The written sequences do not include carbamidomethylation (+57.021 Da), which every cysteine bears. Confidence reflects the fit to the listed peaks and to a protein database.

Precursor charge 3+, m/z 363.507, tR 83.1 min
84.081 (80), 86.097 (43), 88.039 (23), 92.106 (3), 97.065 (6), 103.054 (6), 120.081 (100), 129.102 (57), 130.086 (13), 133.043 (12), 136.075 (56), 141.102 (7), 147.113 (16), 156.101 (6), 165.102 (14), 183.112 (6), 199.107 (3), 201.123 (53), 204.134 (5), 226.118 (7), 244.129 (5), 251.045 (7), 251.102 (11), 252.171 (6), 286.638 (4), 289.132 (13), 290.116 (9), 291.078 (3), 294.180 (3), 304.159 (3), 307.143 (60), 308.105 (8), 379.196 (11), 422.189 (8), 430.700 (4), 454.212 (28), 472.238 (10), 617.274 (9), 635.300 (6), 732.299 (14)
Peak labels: {"Imm-F": 120.081, "Imm-K-NH3": 84.081, "y2": 307.143, "y1-H2O": 129.102, "Imm-Y": 136.075, "a2": 201.123, "Imm-L/I": 86.097, "y3": 454.212, "a1": 88.039, "y1": 147.113, "y5": 732.299, "y1-NH3": 130.086, "y2-H2O": 289.132, "Imm-C(cam)": 133.043, "b4": 472.238, "y2-NH3": 290.116, "y4": 617.274, "internal FC": 308.105, "y6-NH3++": 422.189, "b5": 635.300, "internal KD": 244.129, "y6++": 430.700}
Best match: DLKDYFCK - 99%
PTMs: only the fixed ones
Chemical formula: C49H73N11O15S
Calculated mass: 1087.5008 Da
Intensity explained: 85%
Bond coverage: 6 of 7
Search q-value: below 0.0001
Observed mass: 1087.499 Da
Stretches of unproven order: D1-L2

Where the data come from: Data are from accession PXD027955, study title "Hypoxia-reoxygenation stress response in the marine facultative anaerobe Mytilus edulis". Sample organism: Mytilus edulis. Experimental condition: material: digestive gland mitochondria; extract: phosphoprotein enrichment; treatment: hypoxia-reoxygenation (10 min anoxia, 15 min reoxygenation). The digesting enzyme was trypsin. Acquisition was done on Q Exactive.